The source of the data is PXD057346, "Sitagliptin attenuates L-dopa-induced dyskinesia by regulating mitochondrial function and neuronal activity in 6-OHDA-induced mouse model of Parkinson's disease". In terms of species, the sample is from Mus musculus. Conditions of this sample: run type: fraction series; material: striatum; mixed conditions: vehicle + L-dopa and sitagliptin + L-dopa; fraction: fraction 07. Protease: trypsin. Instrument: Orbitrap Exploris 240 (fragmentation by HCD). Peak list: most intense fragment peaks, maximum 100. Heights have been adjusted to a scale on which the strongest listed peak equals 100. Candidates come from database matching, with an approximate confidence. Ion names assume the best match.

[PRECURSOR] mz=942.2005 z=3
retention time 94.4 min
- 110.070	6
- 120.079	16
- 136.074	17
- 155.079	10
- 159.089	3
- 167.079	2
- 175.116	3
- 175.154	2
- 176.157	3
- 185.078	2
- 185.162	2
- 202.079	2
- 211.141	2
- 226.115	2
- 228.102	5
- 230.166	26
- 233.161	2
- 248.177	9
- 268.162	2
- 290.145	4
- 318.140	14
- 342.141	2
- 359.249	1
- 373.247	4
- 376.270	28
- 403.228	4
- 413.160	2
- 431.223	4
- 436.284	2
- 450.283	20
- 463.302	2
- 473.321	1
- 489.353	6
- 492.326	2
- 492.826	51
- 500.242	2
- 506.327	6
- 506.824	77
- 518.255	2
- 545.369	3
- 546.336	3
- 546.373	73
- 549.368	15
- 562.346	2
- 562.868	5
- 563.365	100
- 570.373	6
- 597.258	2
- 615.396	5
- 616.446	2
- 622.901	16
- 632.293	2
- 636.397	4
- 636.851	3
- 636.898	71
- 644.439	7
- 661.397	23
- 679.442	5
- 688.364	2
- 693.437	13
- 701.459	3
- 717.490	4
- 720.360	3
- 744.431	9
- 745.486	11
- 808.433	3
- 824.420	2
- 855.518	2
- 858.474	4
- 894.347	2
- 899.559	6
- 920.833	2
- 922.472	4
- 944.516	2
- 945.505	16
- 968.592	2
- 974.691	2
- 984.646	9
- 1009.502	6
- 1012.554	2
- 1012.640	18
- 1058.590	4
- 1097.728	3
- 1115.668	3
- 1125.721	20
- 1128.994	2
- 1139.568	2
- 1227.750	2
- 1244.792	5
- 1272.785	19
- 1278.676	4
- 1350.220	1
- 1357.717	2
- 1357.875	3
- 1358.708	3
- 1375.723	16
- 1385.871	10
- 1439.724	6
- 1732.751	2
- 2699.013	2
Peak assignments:
563.365	b7++
506.824	b6++
546.373	y3
636.898	b8++
376.270	y1
230.166	whole tag
661.397	y4
450.283	b5++
1125.721	b7
1272.785	b8
1012.640	b6
136.074	immonium Y
1375.723	y11-CH4SO
120.079	immonium F
945.505	y7-CH4SO
318.140	internal PGY
693.437	b9++
745.486	b3
155.079	internal PG
1385.871	b9
744.431	y5-CH4SO
984.646	a6
644.439	b2
1009.502	y7
899.559	b5
1439.724	y11
489.353	y2
1244.792	a8
373.247	b3++
717.490	a3
1278.676	y10-CH4SO
858.474	y6-CH4SO
1058.590	y8-CH4SO
431.223	internal IPGY
922.472	y6
1357.875	a9
720.360	y11++
1097.728	a7
808.433	y5
688.364	y11-CH4SO++
616.446	a2
268.162	internal PGI
518.255	internal PGYLS
202.079	internal SN
632.293	internal PGYLSN
211.141	internal IP
Shortlist:
  (tmt)-GK(tmt)TPGIIFIPGYLSNM(ox)N(deam)GIK(tmt) [99%]
Modified residues: a TMT 6/10/11-plex tag on the N-terminus, a TMT 6/10/11-plex tag on K2, oxidation on M16, deamidation on N17 and a TMT 6/10/11-plex tag on K20 | Elemental formula: C122[13C]12H217N26[15N]3O34S | Error: -13.5 ppm | Backbone bonds with an ion: 14 of 19 | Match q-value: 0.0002 | Protein match: Palmitoyl-protein thioesterase ABHD10, mitochondrial (Abhd10, Q6PE15) | Location: 64-83 | Neutral mass: 2823.580 Da | Order not fixed by the main ion series: G1-K2, P4-G5, P10-L13